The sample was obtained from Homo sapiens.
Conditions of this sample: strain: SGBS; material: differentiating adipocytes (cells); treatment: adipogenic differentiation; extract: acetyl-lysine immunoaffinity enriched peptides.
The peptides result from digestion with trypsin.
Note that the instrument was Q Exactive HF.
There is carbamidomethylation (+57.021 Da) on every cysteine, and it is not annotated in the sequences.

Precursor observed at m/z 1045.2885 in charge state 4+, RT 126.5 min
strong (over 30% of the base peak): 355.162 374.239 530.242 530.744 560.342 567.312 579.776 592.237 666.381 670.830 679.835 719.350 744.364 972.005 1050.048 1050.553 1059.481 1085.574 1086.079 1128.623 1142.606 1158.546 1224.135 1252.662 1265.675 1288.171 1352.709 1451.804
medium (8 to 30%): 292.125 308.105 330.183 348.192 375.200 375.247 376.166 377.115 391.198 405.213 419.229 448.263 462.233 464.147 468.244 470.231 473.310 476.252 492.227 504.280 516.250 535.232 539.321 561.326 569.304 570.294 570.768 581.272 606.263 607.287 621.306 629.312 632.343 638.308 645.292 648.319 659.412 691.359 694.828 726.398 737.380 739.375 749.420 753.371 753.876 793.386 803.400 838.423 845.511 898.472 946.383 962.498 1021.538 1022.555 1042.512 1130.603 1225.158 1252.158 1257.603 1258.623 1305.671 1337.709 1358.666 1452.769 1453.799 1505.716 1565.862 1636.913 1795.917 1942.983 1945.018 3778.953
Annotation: 308.11 int. FC, 330.18 int. VTF-H2O, 348.19 int. VTF, 355.16 int. PEQ, 374.24 y3, 375.20 int. FVAG, 376.17 int. CSK, 377.12 b3, 391.20 int. VAGY, 405.21 int. AGYI, 419.23 int. TFVA, 464.15 b4, 468.24 int. PEQL, 473.31 y4, 492.23 int. FCAI, 530.24 b9^2+, 530.74 b9^2+ M+1, 560.34 y5, 567.31 int. PEQLV, 570.77 b10-H2O^2+, 579.78 b10^2+, 592.24 b5, 629.31 b11^2+, 659.41 y6, 666.38 int. PEQLVV, 670.83 b12-H2O^2+, 679.84 b12^2+, 726.40 y14^2+, 744.36 b13-H2O^2+, 753.37 b13^2+, 753.88 b13^2+ M+1, 838.42 b15^2+, 845.51 y8, 898.47 y17^2+, 946.38 b8, 972.01 y18^2+, 1021.54 y19^2+, 1050.05 y20^2+, 1050.55 y20^2+ M+1, 1059.48 b9, 1085.57 y21^2+, 1086.08 y21^2+ M+1, 1128.62 y11, 1158.55 b10, 1252.16 y24^2+, 1252.66 y24^2+ M+1, 1257.60 b11, 1265.68 y12, 1352.71 y13, 1358.67 b12, 1451.80 y14, 1452.77 y28-NH3^2+, 1505.72 b13, 1795.92 y17, 1942.98 y18
Suggested sequence: SECSKPEQLVVTFVAGYIAGVFCAIVSHPADSVVSVLNK
Chance of being right: 99%
Not ruled out: -
Mods: only the fixed ones
Monoisotopic mass: 4177.1228 Da
Precursor error: +0.5 ppm
Intensity explained: 72%
Backbone bonds with an ion: 24 of 38
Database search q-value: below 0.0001
Taxon: Homo sapiens
Order not fixed by the main ion series: S1-C3, P6-Q8, V14-A15, G16-I18, C23-I25, P29-D31, S32-V33, L37-K39